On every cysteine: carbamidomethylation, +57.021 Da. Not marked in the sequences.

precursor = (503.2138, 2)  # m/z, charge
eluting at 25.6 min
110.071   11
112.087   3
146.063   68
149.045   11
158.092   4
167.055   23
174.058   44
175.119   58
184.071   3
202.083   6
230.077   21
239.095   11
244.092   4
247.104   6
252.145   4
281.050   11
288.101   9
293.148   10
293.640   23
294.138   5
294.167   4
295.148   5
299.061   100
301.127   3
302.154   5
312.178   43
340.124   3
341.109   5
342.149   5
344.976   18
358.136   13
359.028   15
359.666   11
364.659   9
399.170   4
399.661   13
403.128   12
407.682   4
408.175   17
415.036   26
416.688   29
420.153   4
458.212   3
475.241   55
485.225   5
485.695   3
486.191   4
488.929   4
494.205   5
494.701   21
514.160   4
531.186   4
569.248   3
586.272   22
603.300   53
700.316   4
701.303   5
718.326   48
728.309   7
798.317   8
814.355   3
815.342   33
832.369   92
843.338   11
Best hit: (ac)-MNDQYHR (99%)
PTMs: acetylation on the N-terminus
Molecular formula: C41H60N14O14S
Calculated mass: 1004.4134 Da
Taxon: Homo sapiens
Order not shown by the fragments: none
Explained peaks:
imm. H: 110.071
imm. R-NH3: 112.087
a1: 146.063
y1-NH3: 158.092
b1: 174.058
y1: 175.119
int ND-CO: 202.083
int ND: 230.077
int DQ: 244.092
b2: 288.101
y4-NH3^2: 293.640
y2-H2O: 294.167
y2-NH3: 295.148
int YH: 301.127
y4^2: 302.154
y2: 312.178
int NDQ: 358.136
y5^2: 359.666
b3: 403.128
y6-H2O^2: 407.682
y6-NH3^2: 408.175
y6^2: 416.688
y3-NH3: 458.212
y3: 475.241
parent-H2O^2: 494.205
parent-NH3^2: 494.701
b4-NH3: 514.160
b4: 531.186
y4-NH3: 586.272
y4: 603.300
y5-H2O: 700.316
y5-NH3: 701.303
y5: 718.326
y6-H2O: 814.355
y6-NH3: 815.342
y6: 832.369

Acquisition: The sample was prepared from Homo sapiens. The peptides come from proteins digested with trypsin. Fragmentation | HCD.